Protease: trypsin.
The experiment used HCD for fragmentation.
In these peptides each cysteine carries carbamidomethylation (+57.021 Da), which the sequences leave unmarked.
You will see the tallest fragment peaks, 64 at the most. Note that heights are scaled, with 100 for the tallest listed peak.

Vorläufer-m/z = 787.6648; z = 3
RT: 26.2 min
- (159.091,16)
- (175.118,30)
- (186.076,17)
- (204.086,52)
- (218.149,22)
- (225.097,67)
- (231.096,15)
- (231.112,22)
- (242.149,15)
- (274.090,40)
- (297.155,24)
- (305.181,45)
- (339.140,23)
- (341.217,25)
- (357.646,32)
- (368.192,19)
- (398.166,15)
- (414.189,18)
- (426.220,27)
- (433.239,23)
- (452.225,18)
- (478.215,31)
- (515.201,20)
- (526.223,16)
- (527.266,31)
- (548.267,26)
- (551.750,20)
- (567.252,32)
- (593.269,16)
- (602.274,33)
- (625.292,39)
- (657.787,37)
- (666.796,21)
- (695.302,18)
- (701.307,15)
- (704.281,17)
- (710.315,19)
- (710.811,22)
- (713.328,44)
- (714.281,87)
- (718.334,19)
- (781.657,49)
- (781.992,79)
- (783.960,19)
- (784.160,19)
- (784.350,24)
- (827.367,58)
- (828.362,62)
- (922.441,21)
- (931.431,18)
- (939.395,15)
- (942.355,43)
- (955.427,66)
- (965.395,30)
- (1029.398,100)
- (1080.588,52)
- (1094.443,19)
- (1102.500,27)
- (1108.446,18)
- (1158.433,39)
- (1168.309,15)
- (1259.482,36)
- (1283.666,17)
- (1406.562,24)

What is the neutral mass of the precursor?
Multiplying (m/z − 1.00728) by 3 gives a neutral mass of 2359.973 Da.

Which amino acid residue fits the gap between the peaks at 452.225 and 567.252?
Gap: 115.027 | Match: aspartate (D) | Residue mass: 115.027

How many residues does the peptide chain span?
Residue count: 20.

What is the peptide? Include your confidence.
1. SHNLDM[+15.9949]IQFTESCSM[+15.9949]DQSAK | 99%

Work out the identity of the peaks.
218.149 (y2), 225.097 (b2), 231.096 (internal TE), 242.149 (internal IQ), 305.181 (y3), 339.140 (b3), 357.646 (b6²⁺), 414.189 (b7²⁺), 433.239 (y4), 452.225 (b4), 478.215 (b8²⁺), 515.201 (y9²⁺), 548.267 (y5), 551.750 (b9²⁺), 567.252 (b5), 593.269 (b10-H2O²⁺), 602.274 (b10²⁺), 657.787 (b11-H2O²⁺), 666.796 (b11²⁺), 695.302 (y6), 701.307 (b12-H2O²⁺), 710.315 (b12²⁺), 710.811 (b12²⁺ iso1), 714.281 (b6), 718.334 (y7-CH4SO), 781.657 (prec-H2O³⁺), 781.992 (prec-NH3³⁺), 827.367 (b7), 942.355 (y8), 955.427 (b8), 965.395 (y9-CH4SO), 1029.398 (y9), 1094.443 (y10-CH4SO), 1102.500 (b9), 1158.433 (y10), 1259.482 (y11), 1406.562 (y12)
Probably mixed in: VPGGGEQPAQPNGWQYHSPSRPGSTAFPSQDGETGGHR, charge 5, m/z 786.96; its peaks: 175.118 (y1), 368.192 (b5), 426.220 (y4), 527.266 (y5), 625.292 (b7), 713.328 (y7), 828.362 (y8)